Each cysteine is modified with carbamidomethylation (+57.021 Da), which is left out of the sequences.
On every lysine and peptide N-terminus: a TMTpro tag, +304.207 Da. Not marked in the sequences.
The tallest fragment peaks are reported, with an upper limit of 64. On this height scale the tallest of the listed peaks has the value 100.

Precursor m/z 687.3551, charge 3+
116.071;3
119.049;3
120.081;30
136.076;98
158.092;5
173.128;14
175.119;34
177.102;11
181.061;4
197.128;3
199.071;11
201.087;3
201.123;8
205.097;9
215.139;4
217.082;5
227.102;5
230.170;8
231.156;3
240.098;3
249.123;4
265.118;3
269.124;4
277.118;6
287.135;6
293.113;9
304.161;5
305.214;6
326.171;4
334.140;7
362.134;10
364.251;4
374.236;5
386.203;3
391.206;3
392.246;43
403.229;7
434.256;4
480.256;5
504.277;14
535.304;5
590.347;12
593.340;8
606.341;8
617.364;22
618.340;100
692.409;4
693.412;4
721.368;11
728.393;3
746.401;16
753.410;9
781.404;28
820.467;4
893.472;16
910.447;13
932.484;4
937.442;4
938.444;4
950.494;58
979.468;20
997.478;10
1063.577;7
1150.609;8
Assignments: 175.119 y1, 304.161 y2, 403.229 y3, 504.277 y4, 617.364 y5, 746.401 y6, 893.472 y7, 950.494 y8, 1063.577 y9, 1150.609 y10, 392.246 b1, 618.340 b3, 781.404 b4, 910.447 b5, 997.478 b6, 158.092 y1-17, 287.135 y2-17, 386.203 y3-17, 728.393 y6-18, 932.484 y8-18, 979.468 b6-18, 364.251 a1, 590.347 a3, 753.410 a4, 173.128 internal SL-28, 177.102 internal GF-28, 197.128 internal LT-18, 199.071 internal ES-18, 201.123 internal SL, 205.097 internal GF, 215.139 internal LT, 217.082 internal ES, 227.102 internal PE, 249.123 internal FE-28, 265.118 internal EY-28, 277.118 internal FE, 293.113 internal EY, 334.140 internal GFE, 120.081 imm F, 136.076 imm Y, 305.214 intact tag
Call: SPEYESLGFELTVER
Assignment confidence: very high, 99%
Could also be: none in contention
Formula: C86[13C]7H143N19[15N]2O31
Calculated monoisotopic mass: 2059.0434 Da
Mass error: +0.0 ppm
Share of listed intensity explained: 86%
Taxon: Homo sapiens
Stretches of unproven order: P2-E3
Another precursor seems to contribute: ETADTDTAEQVIASFR, charge 3, m/z 686.68; its peaks: 480.256 y4, 535.304 b2, 593.340 y5, 606.341 b3, 692.409 y6, 721.368 b4, 820.467 y7, 937.442 b6

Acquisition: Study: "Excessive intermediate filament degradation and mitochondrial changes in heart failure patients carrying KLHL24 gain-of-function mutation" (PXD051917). Species: Homo sapiens. enzyme=trypsin. The measurements used Orbitrap Exploris 480 as the mass spectrometer and HCD for fragmentation.